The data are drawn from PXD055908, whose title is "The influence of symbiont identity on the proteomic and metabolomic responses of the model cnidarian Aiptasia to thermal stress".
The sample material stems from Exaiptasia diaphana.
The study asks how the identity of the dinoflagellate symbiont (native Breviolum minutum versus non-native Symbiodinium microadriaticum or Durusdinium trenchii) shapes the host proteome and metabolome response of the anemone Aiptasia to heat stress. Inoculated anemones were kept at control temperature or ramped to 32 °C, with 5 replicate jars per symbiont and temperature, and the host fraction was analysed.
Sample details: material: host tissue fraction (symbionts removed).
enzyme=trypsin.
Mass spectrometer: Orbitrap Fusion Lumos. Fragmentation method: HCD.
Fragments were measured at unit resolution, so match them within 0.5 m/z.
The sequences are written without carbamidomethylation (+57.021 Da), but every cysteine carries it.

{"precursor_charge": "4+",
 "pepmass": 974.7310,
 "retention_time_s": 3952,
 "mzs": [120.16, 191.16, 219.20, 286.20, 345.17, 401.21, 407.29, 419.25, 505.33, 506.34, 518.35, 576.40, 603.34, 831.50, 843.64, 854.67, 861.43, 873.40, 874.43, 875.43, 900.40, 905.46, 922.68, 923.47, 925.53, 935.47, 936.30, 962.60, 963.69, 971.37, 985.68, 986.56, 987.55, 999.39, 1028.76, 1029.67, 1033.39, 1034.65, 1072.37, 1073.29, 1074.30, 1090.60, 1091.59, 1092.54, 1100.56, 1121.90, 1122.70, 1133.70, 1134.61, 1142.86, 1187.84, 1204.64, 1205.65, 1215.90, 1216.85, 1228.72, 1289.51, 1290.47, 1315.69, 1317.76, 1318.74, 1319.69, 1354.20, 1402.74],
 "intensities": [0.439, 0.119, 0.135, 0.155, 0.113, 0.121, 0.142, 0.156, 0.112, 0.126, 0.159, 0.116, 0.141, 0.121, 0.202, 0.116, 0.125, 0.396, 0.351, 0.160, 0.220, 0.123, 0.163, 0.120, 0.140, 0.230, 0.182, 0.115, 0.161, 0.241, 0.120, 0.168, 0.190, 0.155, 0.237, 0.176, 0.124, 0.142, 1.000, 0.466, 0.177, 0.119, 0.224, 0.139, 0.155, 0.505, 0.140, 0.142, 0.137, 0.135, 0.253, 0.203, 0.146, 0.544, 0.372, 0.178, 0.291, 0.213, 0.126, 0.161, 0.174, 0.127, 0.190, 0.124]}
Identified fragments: y3 (407.29) | y4 (506.34) | y8 (905.46) | y9 (1034.65) | y10 (1133.70) | y15++ (843.64) | y18++ (971.37) | y19++ (1028.76) | y20++ (1072.37) | y21++ (1121.90) | y23++ (1215.90) | y24++ (1289.51) | b2 (219.20) | b5 (505.33) | b6 (576.40) | b9 (861.43) | b11 (1091.59) | y7-NH3 (831.50) | a2 (191.16) | imm F (120.16) | b11 M+1 (1092.54)
Call: AFTNAADGIDDVEFGMVSDAAIASEHKVEGDKVVLFK
Estimated probability: 99%
Modifications: none | Monoisotopic mass: 3894.8986 Da | Precursor mass error: -0.9 ppm | Bond coverage: 17 of 36 | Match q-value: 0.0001 | Species: Exaiptasia diaphana | Precursor neutral mass: 3894.895 Da | Order taken from the database: A1-F2, T3-A5, D7-I9, V12-E13, G15-M16, A20-I22, A23-K27, G30-V33, L35-K37